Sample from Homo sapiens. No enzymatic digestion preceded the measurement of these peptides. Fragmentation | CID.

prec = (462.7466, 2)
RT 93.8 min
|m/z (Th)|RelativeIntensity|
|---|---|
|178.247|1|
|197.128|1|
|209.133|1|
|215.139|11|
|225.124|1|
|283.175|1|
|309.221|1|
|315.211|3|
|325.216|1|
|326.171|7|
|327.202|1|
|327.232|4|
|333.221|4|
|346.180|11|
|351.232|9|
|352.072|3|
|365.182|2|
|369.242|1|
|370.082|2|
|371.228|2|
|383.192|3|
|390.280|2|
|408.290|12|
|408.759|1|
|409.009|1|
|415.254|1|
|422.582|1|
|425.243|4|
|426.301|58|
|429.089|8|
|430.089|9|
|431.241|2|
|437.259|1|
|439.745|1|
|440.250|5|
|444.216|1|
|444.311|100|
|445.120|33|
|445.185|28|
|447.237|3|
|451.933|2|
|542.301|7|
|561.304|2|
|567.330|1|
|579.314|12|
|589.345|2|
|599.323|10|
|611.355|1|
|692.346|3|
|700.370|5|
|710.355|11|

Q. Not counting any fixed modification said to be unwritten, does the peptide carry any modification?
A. Yes (cyclisation to pyroglutamate on the N-terminus).

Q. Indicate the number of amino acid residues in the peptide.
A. 9 residues.

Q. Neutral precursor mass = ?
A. First m/z − 1.00728, then × 2: 923.479 Da.

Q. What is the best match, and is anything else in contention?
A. (pyro)-QLTGPVMPV
Estimated confidence: 99%

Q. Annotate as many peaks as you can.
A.
197.13  a2
215.14  y2
225.12  b2
326.17  b3
346.18  y3
365.18  b4-H2O
383.19  b4
542.30  y5
561.30  b6-H2O
579.31  b6
599.32  y6
692.35  b7-H2O
700.37  y7
710.36  b7

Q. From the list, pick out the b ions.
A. b2, b3, b4, b6 and b7.

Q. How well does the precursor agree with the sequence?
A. m/z (calc) = 462.7466; error = 0.0 ppm.

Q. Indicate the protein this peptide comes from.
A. Large ribosomal subunit protein eL13 (RPL13, P26373), residues 149 to 157.

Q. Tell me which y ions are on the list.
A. y2, y3, y5, y6 and y7.